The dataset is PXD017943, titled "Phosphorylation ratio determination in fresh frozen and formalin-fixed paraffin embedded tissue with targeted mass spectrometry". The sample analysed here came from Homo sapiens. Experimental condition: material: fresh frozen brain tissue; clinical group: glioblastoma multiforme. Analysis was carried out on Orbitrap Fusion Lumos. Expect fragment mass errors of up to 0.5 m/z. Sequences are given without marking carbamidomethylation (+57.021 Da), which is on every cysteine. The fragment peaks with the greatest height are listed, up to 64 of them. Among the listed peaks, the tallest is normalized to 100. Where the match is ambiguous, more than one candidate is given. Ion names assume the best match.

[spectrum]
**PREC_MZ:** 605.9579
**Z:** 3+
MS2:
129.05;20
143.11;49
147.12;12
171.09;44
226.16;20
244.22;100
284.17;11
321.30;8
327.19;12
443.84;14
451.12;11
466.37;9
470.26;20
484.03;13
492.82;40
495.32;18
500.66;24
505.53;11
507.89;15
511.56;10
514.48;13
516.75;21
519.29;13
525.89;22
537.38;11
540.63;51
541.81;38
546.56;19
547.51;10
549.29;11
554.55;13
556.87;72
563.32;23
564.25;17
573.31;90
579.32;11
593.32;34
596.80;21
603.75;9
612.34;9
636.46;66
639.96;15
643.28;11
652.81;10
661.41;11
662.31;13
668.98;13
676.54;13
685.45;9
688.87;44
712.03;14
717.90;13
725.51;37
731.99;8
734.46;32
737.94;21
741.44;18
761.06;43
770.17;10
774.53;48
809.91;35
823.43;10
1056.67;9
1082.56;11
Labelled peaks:
244.22 → y2
573.31 → precursor-H3PO4³⁺
636.46 → b6-H3PO4
143.11 → a2
774.53 → y13-H3PO4²⁺
171.09 → b2
809.91 → y14-H3PO4²⁺
593.32 → y5
734.46 → b6
563.32 → b10-H3PO4²⁺
737.94 → b13-H3PO4²⁺
226.16 → y2-H2O
129.05 → y1-H2O
495.32 → y5-H3PO4
662.31 → y6-H3PO4
717.90 → y12-H3PO4²⁺
327.19 → y3-H3PO4
147.12 → y1
1082.56 → y9
284.17 → b3
823.43 → y13²⁺
1056.67 → b9
612.34 → b10²⁺ or b11-H3PO4²⁺
Peptide: VAIIRT(+79.97)PPKS(+79.97)PAT(+79.97)PK, probability 99%
Chemical formula: C72H129N20O28P3
Error: +1.1 ppm
Intensity explained: 47%
Cleavages seen: 7 of 14
Observed mass: 1814.852 Da